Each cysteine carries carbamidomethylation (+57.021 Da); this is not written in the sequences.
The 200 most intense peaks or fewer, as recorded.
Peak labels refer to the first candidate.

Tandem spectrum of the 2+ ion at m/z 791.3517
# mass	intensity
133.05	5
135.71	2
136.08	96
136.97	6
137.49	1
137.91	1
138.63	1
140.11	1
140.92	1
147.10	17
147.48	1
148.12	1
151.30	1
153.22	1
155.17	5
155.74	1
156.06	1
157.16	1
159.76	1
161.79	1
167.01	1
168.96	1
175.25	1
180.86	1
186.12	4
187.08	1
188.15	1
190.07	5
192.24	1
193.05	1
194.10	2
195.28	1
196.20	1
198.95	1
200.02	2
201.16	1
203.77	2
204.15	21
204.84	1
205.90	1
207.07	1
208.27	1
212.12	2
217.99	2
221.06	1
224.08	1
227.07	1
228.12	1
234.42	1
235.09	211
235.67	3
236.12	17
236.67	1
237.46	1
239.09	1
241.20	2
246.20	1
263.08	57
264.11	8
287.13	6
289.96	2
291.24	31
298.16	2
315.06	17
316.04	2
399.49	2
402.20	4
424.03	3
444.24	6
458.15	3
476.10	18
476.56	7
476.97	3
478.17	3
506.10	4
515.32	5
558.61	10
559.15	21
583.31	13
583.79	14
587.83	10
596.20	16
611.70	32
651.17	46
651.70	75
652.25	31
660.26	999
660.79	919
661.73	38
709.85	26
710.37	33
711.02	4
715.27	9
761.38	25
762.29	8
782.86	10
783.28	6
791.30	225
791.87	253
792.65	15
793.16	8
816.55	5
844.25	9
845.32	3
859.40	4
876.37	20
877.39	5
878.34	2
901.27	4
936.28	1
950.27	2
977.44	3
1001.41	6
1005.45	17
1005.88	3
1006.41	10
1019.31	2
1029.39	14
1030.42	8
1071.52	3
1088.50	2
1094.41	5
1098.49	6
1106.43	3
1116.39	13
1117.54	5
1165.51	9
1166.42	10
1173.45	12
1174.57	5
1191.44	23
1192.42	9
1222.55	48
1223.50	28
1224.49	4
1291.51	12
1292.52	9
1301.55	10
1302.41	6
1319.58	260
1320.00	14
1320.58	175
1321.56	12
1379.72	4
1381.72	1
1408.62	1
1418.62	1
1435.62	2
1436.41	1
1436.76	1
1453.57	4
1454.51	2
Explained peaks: y2 204.15 | a2 235.09 | b2 263.08 | y3 291.24 | b5-H2O 559.15 | y11++ 611.70 | y12++ 660.26 | y13++ 709.85 | y7 761.38 | y7 isotope 762.29 | y8 876.37 | y8 isotope 877.39 | y11 1222.55 | y11 isotope 1223.50 | y12 1319.58
Suggested sequence: YVPGCEDREGQSGK
Probability correct: 99%
Mods: only the fixed ones | Chemical formula: C64H100N20O25S | Share of listed intensity explained: 42% | Bonds covered: 7 of 13 | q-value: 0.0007 | Precursor neutral mass: 1580.689 Da

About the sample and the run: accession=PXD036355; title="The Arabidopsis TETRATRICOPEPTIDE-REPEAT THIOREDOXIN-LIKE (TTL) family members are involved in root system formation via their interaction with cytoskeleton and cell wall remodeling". The sample under study is from Arabidopsis thaliana. Proteins were proteolysed with trypsin. The instrument used was Orbitrap Fusion. Fragment masses are of low resolution, good to about 0.5 m/z.